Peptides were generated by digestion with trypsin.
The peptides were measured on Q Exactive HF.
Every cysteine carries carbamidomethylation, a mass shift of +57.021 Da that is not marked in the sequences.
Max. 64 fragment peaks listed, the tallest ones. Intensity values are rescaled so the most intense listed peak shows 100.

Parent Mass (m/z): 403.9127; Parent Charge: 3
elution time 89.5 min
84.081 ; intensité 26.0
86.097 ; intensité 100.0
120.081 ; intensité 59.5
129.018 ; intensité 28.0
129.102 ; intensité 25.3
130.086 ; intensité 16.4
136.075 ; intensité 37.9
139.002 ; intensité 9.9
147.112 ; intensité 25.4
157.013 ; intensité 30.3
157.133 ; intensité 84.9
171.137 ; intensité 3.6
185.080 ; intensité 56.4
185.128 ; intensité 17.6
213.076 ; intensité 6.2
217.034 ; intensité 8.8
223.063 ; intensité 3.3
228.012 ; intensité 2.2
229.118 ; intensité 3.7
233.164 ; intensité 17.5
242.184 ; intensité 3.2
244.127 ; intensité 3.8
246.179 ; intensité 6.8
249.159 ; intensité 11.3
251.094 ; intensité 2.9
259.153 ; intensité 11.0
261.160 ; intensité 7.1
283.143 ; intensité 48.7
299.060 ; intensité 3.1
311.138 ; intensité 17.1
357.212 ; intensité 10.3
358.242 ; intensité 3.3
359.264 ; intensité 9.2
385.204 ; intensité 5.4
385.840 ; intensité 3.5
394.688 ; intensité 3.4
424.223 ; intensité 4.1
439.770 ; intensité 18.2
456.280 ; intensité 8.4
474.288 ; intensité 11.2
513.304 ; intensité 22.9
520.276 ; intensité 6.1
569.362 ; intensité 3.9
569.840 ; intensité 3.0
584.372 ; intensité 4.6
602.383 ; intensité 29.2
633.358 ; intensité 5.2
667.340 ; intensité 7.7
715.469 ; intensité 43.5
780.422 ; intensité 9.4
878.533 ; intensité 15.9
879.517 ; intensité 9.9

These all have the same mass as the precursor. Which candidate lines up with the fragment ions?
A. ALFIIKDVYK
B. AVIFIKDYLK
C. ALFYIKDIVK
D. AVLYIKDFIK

(C)
Tally of matched b and y ions: 6 for A, 2 for B, 12 for C and 2 for D.

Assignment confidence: 0.99
Ion assignments:
86.10	Imm-L/I
157.13	a2
120.08	Imm-F
283.14	internal FY-CO
715.47	y6
136.08	Imm-Y
602.38	y5
84.08	Imm-K-NH3
147.11	y1
129.10	y1-H2O
513.30	y8^2+
439.77	y7^2+
185.13	b2
233.16	internal LF-CO
311.14	internal FY
130.09	y1-NH3
878.53	y7
474.29	y4
357.21	internal IKD
359.26	y3
456.28	y4-H2O
261.16	internal LF
246.18	y2
520.28	internal YIKD
584.37	y5-H2O
424.22	internal LFY
244.13	internal KD
229.12	internal DI
358.24	y6^2+
242.18	internal IK
569.84	y9^2+